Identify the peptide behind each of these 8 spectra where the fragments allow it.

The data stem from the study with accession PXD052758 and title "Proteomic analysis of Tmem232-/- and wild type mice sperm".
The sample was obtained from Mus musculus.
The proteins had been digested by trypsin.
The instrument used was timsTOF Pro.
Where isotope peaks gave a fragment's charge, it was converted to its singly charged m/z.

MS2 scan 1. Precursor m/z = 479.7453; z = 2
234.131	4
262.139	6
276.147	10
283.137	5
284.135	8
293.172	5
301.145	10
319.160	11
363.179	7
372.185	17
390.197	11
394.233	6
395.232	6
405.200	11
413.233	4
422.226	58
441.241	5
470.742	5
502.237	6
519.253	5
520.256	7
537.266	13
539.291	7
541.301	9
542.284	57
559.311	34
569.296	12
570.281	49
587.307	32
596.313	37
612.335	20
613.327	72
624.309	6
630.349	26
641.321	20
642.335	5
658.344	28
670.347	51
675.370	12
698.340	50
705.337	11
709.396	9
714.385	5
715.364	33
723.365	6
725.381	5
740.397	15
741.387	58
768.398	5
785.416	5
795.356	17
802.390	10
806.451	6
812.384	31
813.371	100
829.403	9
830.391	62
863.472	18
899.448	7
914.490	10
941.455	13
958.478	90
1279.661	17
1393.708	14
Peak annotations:
m/z 301.15: y3 +GD[Dehydrated]K
m/z 372.19: y4 +A
m/z 519.25: y5 +F
m/z 705.34: y6 +W
m/z 802.39: y7 +P
m/z 587.31: b4
m/z 658.34: b5 +A
m/z 715.36: b6 +G
m/z 812.38: b7 +D[Dehydrated]
m/z 283.14: y3-H2O
m/z 502.24: y5-NH3
m/z 422.23: b3-H2O
m/z 569.30: b4-H2O
m/z 570.28: b4-NH3
m/z 641.32: b5-NH3
m/z 698.34: b6-NH3
m/z 795.36: b7-NH3
m/z 559.31: a4
m/z 630.35: a5
m/z 470.74: p-H2O^2
Hits: {"RPWFAGD[Dehydrated]K": 0.80}
Precursor neutral mass: 957.476 Da

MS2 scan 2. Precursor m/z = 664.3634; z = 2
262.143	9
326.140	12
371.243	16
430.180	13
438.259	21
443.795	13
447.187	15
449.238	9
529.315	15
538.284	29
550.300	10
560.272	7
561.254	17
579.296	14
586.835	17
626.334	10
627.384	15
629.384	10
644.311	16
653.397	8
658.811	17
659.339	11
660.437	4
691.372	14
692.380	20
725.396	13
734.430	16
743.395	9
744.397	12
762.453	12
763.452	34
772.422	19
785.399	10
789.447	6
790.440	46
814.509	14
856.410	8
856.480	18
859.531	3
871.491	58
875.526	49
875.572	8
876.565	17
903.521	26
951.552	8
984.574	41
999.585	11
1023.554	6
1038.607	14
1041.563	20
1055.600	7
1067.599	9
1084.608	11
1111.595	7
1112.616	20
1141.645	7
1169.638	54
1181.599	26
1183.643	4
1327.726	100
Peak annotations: none made
Hits: no peptide assigned
Precursor neutral mass: 1326.712 Da

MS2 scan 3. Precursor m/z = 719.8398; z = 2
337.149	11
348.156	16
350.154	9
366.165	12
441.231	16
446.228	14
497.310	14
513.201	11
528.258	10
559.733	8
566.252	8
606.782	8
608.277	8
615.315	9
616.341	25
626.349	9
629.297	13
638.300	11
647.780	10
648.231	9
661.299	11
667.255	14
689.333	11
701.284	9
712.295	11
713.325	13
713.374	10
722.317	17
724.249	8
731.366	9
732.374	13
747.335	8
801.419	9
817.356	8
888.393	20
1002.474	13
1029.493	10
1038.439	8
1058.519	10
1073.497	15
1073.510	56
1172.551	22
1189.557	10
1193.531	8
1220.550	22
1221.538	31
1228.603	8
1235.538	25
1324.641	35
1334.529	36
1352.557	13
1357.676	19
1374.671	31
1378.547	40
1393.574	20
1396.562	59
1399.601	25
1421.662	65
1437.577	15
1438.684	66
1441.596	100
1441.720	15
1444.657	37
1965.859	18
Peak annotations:
m/z 366.17: y3 +M[Oxidation]TV
m/z 497.31: b5
m/z 626.35: b6 +E
m/z 713.37: b7 +S
m/z 1002.47: b10 +SSD
m/z 1073.51: b11 +A
m/z 1220.55: b12 +M[Oxidation]
m/z 661.30: b13^2 +T
m/z 348.16: y3-H2O
m/z 1189.56: y12-CH4SO
m/z 1235.54: y12-H2O
m/z 528.26: b11-H2O^2
Hits: {"GKPTLESSSDAM[Oxidation]TV": 0.99}
Precursor neutral mass: 1437.665 Da

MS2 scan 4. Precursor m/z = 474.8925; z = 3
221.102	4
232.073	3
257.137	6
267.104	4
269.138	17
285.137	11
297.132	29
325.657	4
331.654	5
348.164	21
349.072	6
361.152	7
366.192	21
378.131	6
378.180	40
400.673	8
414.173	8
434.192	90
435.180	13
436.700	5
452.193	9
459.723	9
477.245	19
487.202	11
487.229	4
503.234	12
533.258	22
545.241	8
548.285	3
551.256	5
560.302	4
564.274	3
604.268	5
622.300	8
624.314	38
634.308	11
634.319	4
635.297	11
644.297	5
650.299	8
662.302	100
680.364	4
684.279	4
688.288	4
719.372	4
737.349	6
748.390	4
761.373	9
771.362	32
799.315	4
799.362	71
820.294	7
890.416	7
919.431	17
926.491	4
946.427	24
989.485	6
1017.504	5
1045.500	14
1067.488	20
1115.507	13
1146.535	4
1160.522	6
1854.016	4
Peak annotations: none made
Hits: no reliable match
Precursor neutral mass: 1421.656 Da

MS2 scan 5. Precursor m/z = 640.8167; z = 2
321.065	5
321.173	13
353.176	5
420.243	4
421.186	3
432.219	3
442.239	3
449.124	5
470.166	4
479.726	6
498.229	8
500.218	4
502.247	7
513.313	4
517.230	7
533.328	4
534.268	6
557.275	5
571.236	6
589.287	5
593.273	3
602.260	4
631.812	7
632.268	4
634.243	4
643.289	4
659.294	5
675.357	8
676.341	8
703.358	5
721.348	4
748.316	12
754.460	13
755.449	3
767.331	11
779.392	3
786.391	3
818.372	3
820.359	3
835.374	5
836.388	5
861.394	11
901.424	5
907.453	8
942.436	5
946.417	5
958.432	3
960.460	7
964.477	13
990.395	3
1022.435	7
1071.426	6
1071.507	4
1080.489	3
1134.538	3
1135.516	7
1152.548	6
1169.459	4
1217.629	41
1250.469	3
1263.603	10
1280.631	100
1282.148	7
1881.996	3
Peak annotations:
m/z 321.17: y3 +SSK
m/z 420.24: y4 +V
m/z 533.33: y5 +L
m/z 779.39: y7 +MD
m/z 907.45: y9 +GA
m/z 964.48: y10 +G
m/z 1152.55: y12 +GM
m/z 502.25: b6
m/z 748.32: b8 +MD
m/z 861.39: b9 +L
m/z 960.46: b10 +V
m/z 1134.54: b12 +SS
m/z 1135.52: y12-NH3
m/z 942.44: b10-H2O
m/z 631.81: p-H2O^2
m/z 1280.63: p
Hits: {"KGMGGAMDLVSSK": 0.99}
Precursor neutral mass: 1279.619 Da

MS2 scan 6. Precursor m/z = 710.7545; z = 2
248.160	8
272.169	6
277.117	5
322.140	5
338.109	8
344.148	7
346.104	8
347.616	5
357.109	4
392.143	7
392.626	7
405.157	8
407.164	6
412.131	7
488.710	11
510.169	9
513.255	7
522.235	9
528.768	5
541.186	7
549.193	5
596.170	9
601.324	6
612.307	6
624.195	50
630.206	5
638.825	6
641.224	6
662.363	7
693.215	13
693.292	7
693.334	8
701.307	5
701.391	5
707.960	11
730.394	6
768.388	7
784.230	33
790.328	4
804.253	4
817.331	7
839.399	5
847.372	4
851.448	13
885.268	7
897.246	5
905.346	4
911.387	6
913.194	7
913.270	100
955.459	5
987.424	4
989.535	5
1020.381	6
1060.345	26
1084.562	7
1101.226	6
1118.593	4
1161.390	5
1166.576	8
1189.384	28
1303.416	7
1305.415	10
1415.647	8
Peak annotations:
m/z 346.10: b3 +M[Oxidation]T[Dehydrated]D
m/z 624.20: b5 +YD
m/z 784.23: b6 +C[Carbamidomethyl]
m/z 913.27: b7 +E
m/z 1060.35: b8 +F
m/z 1189.38: b9 +E
m/z 1303.42: b10 +N
m/z 344.15: y3-NH3
m/z 1161.39: a9
m/z 277.12: internal EF
Hits: {"M[Oxidation]T[Dehydrated]DYDC[Carbamidomethyl]EFENV": 0.35, "M[Oxidation]TDYD[Dehydrated]C[Carbamidomethyl]EFENV": 0.25, "M[Oxidation]TD[Dehydrated]YDC[Carbamidomethyl]EFENV": 0.25}
Same sequence; the site is what is uncertain.
Precursor neutral mass: 1419.494 Da

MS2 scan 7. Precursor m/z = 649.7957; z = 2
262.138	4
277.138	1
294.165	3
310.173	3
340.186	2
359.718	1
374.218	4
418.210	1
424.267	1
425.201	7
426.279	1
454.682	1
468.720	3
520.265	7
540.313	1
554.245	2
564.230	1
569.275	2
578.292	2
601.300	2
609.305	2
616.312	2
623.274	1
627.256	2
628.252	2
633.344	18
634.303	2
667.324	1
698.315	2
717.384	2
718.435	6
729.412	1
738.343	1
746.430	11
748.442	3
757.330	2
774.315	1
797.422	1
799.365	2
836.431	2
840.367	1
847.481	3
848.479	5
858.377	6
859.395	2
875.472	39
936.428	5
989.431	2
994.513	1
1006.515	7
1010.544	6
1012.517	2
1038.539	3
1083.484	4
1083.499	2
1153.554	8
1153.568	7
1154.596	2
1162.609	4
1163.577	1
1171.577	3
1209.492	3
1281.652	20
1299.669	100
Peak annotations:
m/z 310.17: y2 +YK
m/z 569.28: y4 +QM
m/z 698.32: y5 +E
m/z 799.37: y6 +T
m/z 936.43: y7 +H
m/z 468.72: y7^2
m/z 1083.50: y8 +F
m/z 858.38: b7
m/z 989.43: b8 +M
m/z 840.37: b7-H2O
Hits: {"TNFHTEQMYK": 0.90}
Precursor neutral mass: 1297.577 Da

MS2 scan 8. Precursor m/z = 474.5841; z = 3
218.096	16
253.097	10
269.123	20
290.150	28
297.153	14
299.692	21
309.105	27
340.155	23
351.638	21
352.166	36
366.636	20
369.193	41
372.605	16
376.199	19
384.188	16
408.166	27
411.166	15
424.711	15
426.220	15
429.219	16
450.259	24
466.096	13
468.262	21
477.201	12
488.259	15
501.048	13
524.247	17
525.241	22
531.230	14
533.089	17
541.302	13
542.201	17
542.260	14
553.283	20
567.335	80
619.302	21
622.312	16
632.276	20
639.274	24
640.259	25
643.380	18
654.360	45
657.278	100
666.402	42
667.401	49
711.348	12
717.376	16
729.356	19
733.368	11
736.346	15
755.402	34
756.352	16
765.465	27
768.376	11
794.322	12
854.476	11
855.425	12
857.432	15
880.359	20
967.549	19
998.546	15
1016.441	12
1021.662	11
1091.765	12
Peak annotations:
m/z 369.19: y3 +HGR
m/z 468.26: y4 +V
m/z 567.34: y5 +V
m/z 666.40: y6 +V
m/z 765.47: y7 +V
m/z 967.55: y9 +SD
m/z 297.15: b3 +PQA
m/z 384.19: b4 +S
m/z 542.26: b6 +AS
m/z 657.28: b7 +D
m/z 756.35: b8 +V
m/z 855.43: b9 +V
m/z 450.26: y4-H2O
m/z 524.25: b6-H2O
m/z 525.24: b6-NH3
m/z 639.27: b7-H2O
m/z 640.26: b7-NH3
Hits: {"PQASASDVVVVHGR": 0.99}
Precursor neutral mass: 1420.730 Da